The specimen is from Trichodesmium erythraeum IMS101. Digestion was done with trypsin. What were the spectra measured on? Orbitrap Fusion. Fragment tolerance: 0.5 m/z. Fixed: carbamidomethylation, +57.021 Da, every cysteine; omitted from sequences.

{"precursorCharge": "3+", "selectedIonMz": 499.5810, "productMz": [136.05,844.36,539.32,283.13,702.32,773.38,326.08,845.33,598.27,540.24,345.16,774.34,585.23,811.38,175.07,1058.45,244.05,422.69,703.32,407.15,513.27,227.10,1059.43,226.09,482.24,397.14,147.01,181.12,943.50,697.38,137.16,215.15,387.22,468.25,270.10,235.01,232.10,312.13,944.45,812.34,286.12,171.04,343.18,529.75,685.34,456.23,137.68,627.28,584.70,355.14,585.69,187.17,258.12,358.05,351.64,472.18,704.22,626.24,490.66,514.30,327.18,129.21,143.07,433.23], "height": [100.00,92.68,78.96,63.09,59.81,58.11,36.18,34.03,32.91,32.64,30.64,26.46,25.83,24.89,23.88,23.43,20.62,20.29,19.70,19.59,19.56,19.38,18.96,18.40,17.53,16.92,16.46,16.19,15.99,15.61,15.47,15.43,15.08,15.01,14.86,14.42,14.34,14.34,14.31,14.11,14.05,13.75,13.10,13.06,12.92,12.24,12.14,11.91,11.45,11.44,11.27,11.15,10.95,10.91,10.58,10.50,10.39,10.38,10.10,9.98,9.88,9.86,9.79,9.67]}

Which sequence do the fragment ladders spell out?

At charge 3+, a precursor m/z of 499.5810 gives a neutral mass of 1495.721 Da.

y ladder, read from the C-terminal end, beginning with water plus a proton (19.018):
y1 175.07: +156.05 = R
y2 232.10: +57.03 = G
y3 345.16: +113.06 = L/I
y4 482.24: +137.08 = H
y5 539.32: +57.08 = G
y6 702.32: +163.00 = Y
y7 773.38: +71.06 = A
y8 844.36: +70.98 = A
y9 943.50: +99.14 = V
y10 1058.45: +114.95 = D
From the end of the y ladder to the whole peptide (MH+): 438.28 = an unassigned stretch

From these steps alone: (438.28 Da)DVAAYGHLGR. I and L are not distinguished.

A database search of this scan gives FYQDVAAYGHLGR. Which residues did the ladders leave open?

FYQ weighs 438.190, for the gap of 438.28.
Its calculated mass is 1495.721 Da, and the precursor gives 1495.721.

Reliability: almost certain
Ions assigned: 136.05 imm(Y) | 175.07 y1 | 232.10 y2 | 270.10 y5^2 | 283.13 a2 | 345.16 y3 | 351.64 y6^2 | 387.22 y7^2 | 422.69 y8^2 | 472.18 y9^2 | 482.24 y4 | 529.75 y10^2 | 539.32 y5 | 540.24 y5 iso1 | 685.34 y6-17 | 702.32 y6 | 703.32 y6 iso1 | 773.38 y7 | 774.34 y7 iso1 | 844.36 y8 | 845.33 y8 iso1 | 943.50 y9 | 1058.45 y10 | 1059.43 y10 iso1